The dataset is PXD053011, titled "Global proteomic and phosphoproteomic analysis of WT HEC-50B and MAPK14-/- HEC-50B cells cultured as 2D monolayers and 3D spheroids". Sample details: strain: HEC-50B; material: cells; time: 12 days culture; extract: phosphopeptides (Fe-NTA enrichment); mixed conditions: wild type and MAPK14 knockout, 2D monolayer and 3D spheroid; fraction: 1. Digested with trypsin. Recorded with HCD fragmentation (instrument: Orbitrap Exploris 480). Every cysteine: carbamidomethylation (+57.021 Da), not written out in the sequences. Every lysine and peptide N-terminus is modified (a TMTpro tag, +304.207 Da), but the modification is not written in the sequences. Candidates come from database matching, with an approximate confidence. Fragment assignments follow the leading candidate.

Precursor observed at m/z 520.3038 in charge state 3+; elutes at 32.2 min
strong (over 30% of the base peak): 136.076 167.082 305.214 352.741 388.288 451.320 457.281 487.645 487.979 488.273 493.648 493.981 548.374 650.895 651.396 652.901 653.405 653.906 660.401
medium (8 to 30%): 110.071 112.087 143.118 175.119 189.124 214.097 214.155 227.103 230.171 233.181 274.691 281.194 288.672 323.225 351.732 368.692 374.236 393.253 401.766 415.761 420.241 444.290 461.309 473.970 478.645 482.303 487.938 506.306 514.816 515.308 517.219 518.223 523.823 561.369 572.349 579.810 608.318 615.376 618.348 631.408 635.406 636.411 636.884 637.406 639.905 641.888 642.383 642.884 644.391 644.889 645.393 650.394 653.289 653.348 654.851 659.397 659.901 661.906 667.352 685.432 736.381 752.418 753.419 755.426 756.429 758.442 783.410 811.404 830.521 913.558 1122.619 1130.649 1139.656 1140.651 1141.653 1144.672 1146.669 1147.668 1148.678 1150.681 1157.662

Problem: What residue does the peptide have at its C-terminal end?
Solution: K, lysine.

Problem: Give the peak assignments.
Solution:
451.320	y(1) +K
548.374	y(2) +P
274.691	y(2)^2
461.309	b(1) +R
351.732	b(3)^2 +QL
830.521	b(4) +Q
415.761	b(4)^2
631.408	y(3)-98
572.349	b(2)-17
685.432	b(3)-17
913.558	b(5)-98
457.281	b(5)-98^2
487.645	p-98^3
112.087	Imm-R-17
305.214	cleaved tag
487.979	p-98^3 13C

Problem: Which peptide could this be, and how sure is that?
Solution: RQLQT(+79.97)PK (99%)

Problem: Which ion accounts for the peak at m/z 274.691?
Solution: The m/z 274.691 peak is y(2)^2, meaning the last 2 residues (PK), charge 2+.

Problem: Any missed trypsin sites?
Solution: 1, located after R1.

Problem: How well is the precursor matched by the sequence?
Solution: The calculated value is m/z 520.3036, and the resulting error is +0.4 ppm.